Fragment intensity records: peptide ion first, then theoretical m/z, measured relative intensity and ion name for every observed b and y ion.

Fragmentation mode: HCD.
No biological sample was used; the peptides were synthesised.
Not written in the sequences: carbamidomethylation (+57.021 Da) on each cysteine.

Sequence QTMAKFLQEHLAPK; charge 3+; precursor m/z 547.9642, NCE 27
m/z 147.1128, Int. 27 <y1> | m/z 230.1135, Int. 25 <b2> | m/z 244.1656, Int. 92 <y2> | m/z 283.1765, Int. 9 <y5++> | m/z 315.2027, Int. 22 <y3> | m/z 411.7271, Int. 7 <y7++> | m/z 428.2867, Int. 6 <y4> | m/z 468.2691, Int. 11 <y8++>
m/z 565.3456, Int. 11 <y5> | m/z 605.8508, Int. 27 <y10++> | m/z 607.8030, Int. 7 <b10++> | m/z 641.3693, Int. 40 <y11++> | m/z 694.3882, Int. 32 <y6> | m/z 699.8635, Int. 11 <b12++> | m/z 706.8896, Int. 100 <y12++> | m/z 757.4134, Int. 48 <y13++>
m/z 822.4468, Int. 27 <y7> | m/z 935.5309, Int. 9 <y8>

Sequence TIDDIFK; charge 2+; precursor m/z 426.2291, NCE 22
m/z 147.1128, Int. 2 <y1> | m/z 215.1390, Int. 19 <b2> | m/z 294.1812, Int. 6 <y2> | m/z 330.1660, Int. 1 <b3> | m/z 375.7053, Int. 3 <y6++> | m/z 407.2653, Int. 3 <y3> | m/z 445.1929, Int. 1 <b4> | m/z 522.2922, Int. 4 <y4>
m/z 558.2770, Int. 1 <b5> | m/z 637.3192, Int. 100 <y5> | m/z 750.4033, Int. 10 <y6>

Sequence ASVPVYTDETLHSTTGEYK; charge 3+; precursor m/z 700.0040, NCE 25
m/z 147.1128, Int. 1 <y1> | m/z 159.0764, Int. 2 <b2> | m/z 258.1448, Int. 1 <b3> | m/z 310.1761, Int. 3 <y2> | m/z 461.7169, Int. 1 <y8++> | m/z 633.3041, Int. 1 <y11++> | m/z 741.3414, Int. 7 <y13++> | m/z 785.3676, Int. 3 <y7>
m/z 822.8730, Int. 27 <y14++> | m/z 872.4072, Int. 8 <y15++> | m/z 920.9336, Int. 100 <y16++> | m/z 922.4265, Int. 3 <y8> | m/z 970.4678, Int. 2 <y17++> | m/z 1013.9838, Int. 1 <y18++> | m/z 1136.5582, Int. 1 <y10> | m/z 1265.6008, Int. 1 <y11>

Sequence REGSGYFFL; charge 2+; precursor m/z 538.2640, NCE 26
m/z 132.1019, Int. 16 <y1> | m/z 279.1703, Int. 34 <y2> | m/z 286.1510, Int. 1 <b2> | m/z 325.6483, Int. 1 <b6++> | m/z 343.1725, Int. 1 <b3> | m/z 399.1825, Int. 5 <b7++> | m/z 426.2387, Int. 2 <y3> | m/z 472.7167, Int. 2 <b8++>
m/z 487.2259, Int. 2 <b5> | m/z 650.2892, Int. 30 <b6> | m/z 797.3577, Int. 100 <b7> | m/z 944.4261, Int. 27 <b8>

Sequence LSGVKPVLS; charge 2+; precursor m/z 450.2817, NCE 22
m/z 106.0499, Int. 48 <y1> | m/z 201.1234, Int. 83 <b2> | m/z 219.1339, Int. 36 <y2> | m/z 258.1448, Int. 4 <b3> | m/z 321.7129, Int. 1 <y6++> | m/z 341.2183, Int. 10 <b7++> | m/z 350.2236, Int. 1 <y7++> | m/z 357.2133, Int. 15 <b4>
m/z 393.7396, Int. 4 <y8++> | m/z 397.7604, Int. 30 <b8++> | m/z 415.2551, Int. 16 <y4> | m/z 485.3082, Int. 2 <b5> | m/z 543.3501, Int. 23 <y5> | m/z 582.3610, Int. 1 <b6> | m/z 642.4185, Int. 6 <y6> | m/z 681.4294, Int. 91 <b7>
m/z 699.4399, Int. 100 <y7> | m/z 786.4720, Int. 67 <y8> | m/z 794.5134, Int. 54 <b8>

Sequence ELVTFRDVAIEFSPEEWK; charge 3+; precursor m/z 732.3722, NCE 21
m/z 147.1128, Int. 7 <y1> | m/z 243.1339, Int. 48 <b2> | m/z 333.1921, Int. 14 <y2> | m/z 342.2024, Int. 14 <b3> | m/z 344.6687, Int. 15 <y5++> | m/z 388.1847, Int. 8 <y6++> | m/z 461.7189, Int. 19 <y7++> | m/z 462.2347, Int. 14 <y3>
m/z 480.7611, Int. 10 <b8++> | m/z 516.2797, Int. 41 <b9++> | m/z 526.2402, Int. 14 <y8++> | m/z 572.8217, Int. 26 <b10++> | m/z 582.7822, Int. 27 <y9++> | m/z 618.3008, Int. 4 <y10++> | m/z 637.3430, Int. 48 <b11++> | m/z 688.3301, Int. 79 <y5>
m/z 710.8772, Int. 10 <b12++> | m/z 754.3932, Int. 11 <b13++> | m/z 775.3621, Int. 74 <y6> | m/z 803.3990, Int. 5 <y13++> | m/z 861.4465, Int. 4 <b7> | m/z 876.9332, Int. 14 <y14++> | m/z 922.4305, Int. 100 <y7> | m/z 927.4570, Int. 42 <y15++>
m/z 960.5149, Int. 11 <b8> | m/z 976.9913, Int. 54 <y16++> | m/z 1031.5520, Int. 57 <b9> | m/z 1051.4731, Int. 63 <y8> | m/z 1144.6361, Int. 16 <b10> | m/z 1164.5571, Int. 17 <y9> | m/z 1235.5942, Int. 6 <y10> | m/z 1273.6787, Int. 14 <b11>